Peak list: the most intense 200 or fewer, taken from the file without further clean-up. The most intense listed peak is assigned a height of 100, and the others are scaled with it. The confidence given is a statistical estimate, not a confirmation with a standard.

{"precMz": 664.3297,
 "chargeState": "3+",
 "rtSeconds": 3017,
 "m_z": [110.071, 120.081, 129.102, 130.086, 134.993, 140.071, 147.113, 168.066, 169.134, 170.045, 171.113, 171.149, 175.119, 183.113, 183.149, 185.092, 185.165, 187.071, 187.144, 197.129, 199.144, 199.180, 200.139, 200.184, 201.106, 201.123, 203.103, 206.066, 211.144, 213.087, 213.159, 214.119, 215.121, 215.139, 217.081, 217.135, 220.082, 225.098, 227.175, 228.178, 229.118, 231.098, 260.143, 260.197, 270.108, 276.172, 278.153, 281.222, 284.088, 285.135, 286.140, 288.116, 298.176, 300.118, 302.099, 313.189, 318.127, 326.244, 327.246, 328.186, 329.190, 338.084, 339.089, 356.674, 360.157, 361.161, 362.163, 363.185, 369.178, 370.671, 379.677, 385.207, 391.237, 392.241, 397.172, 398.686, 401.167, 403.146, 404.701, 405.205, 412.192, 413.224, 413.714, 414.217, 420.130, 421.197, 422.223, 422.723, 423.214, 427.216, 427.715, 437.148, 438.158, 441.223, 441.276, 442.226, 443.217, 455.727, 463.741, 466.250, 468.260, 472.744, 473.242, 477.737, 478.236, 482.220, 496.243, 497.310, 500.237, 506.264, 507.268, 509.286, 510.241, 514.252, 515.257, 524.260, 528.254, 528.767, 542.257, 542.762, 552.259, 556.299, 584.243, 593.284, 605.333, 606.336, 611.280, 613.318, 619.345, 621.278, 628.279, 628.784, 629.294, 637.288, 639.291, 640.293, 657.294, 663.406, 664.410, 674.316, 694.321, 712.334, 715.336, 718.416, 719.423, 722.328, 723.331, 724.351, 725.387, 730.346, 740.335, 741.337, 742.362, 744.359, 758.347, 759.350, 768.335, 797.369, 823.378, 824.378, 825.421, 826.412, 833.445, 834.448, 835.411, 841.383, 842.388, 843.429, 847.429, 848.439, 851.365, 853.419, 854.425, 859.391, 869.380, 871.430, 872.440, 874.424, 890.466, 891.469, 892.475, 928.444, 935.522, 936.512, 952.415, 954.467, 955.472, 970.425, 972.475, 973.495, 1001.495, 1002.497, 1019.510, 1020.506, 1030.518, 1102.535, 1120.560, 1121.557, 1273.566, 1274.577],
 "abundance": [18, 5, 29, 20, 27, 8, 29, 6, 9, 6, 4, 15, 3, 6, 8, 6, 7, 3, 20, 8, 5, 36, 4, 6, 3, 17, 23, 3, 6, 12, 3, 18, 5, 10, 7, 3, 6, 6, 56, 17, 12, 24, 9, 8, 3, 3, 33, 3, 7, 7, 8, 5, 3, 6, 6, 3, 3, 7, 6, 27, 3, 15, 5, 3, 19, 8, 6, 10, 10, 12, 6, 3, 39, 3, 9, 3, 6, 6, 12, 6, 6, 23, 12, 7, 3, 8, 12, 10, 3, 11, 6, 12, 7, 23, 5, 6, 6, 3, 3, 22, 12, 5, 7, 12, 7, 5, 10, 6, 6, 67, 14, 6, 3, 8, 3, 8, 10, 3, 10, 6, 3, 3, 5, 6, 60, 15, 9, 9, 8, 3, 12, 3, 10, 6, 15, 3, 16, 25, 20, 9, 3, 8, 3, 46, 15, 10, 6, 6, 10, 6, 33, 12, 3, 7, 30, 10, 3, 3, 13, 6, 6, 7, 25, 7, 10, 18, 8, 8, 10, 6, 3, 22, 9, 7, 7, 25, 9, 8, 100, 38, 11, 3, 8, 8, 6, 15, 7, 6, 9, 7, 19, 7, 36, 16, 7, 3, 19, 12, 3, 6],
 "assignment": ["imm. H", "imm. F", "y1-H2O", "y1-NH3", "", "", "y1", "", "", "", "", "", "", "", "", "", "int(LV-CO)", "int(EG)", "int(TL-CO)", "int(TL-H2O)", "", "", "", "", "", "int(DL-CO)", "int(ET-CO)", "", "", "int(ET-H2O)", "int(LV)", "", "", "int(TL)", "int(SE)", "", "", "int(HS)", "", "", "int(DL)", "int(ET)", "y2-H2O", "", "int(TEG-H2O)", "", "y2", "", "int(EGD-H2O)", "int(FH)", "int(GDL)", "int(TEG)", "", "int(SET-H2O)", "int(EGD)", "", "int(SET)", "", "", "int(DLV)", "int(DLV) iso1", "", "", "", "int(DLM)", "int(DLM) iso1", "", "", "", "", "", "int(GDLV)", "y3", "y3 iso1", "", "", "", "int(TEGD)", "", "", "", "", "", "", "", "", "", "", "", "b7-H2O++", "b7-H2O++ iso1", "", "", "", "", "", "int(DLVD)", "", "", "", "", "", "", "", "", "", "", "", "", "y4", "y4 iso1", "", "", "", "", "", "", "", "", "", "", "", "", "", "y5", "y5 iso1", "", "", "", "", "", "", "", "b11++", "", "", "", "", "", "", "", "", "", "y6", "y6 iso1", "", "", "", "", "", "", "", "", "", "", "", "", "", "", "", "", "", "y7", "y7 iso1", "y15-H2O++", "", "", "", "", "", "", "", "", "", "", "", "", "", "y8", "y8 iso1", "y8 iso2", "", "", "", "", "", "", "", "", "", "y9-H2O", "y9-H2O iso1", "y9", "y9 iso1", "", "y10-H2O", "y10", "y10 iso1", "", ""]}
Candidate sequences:
- RFHSETLTEGDLVDLMK: 0.90
Modifications: none
Error: -7.9 ppm
Share of listed intensity explained: 44%
Backbone bonds with an ion: 10 of 16
Source protein: Carbonyl reductase [NADPH] 3 (CBR3, O75828)
Organism: Homo sapiens
Neutral mass: 1989.967 Da

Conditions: Sample origin: Homo sapiens. Fragment ions were generated by HCD.